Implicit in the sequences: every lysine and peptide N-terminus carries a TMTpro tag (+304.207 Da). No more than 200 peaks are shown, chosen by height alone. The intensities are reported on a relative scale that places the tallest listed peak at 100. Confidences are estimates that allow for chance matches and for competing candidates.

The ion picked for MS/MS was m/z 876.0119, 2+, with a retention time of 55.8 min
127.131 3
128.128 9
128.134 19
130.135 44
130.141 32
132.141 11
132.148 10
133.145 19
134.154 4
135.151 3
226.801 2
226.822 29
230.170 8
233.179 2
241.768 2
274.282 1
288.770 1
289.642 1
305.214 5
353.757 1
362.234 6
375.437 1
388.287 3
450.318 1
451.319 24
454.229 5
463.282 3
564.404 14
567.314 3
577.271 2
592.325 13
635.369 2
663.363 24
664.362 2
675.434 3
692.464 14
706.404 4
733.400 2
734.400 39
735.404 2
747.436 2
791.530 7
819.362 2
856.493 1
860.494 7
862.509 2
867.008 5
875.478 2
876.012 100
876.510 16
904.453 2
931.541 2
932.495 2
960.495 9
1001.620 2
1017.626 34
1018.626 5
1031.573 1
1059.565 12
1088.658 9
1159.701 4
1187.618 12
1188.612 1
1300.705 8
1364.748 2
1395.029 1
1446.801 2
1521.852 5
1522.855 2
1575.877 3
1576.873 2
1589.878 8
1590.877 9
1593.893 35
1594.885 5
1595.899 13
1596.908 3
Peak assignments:
  451.319 y_1+ +K
  564.404 y_2+ +I
  692.464 y_3+ +Q
  791.530 y_4+ +V
  1017.626 y_6+ +PE
  1088.658 y_7+ +A
  1159.701 y_8+ +A
  362.234 b_1+ +G
  463.282 b_2+ +T
  592.325 b_3+ +E
  663.363 b_4+ +A
  734.400 b_5+ +A
  960.495 b_7+ +PE
  1059.565 b_8+ +V
  1187.618 b_9+ +Q
  1300.705 b_10+ +I
  675.434 y_3-NH3+
  635.369 a_4+
  706.404 a_5+
  932.495 a_7+
  1031.573 a_8+
  867.008 precursor-H2O++
  876.012 precursor++
  454.229 internal-PEVQ
  567.314 internal-PEVQI
  305.214 whole tag
  127.131 reporter
  128.128 reporter
  128.134 reporter
  130.135 reporter
  130.141 reporter
  132.141 reporter
  132.148 reporter
  133.145 reporter
  134.154 reporter
  135.151 reporter
  664.362 b_4+ iso1
  735.404 b_5+ iso1
  876.510 precursor++ iso1
  1018.626 y_6+ iso1
  1188.612 b_9+ iso1
Likeliest peptide: GTEAAPEVQIK (confidence 99%)
Mods: only the fixed ones; Formula: C65[13C]14H133N15[15N]4O24; Share of listed intensity explained: 77%; Bonds covered: 9 of 10; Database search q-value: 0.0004; From protein: Bdellovibrio beta-sandwich domain-containing protein (Bd1859, Q6MLZ4); Species: Bdellovibrio bacteriovorus; Neutral mass: 1750.009 Da

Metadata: Sample source (organism): Bdellovibrio bacteriovorus HD100. Enzyme: trypsin. Instrument | Orbitrap Fusion Lumos.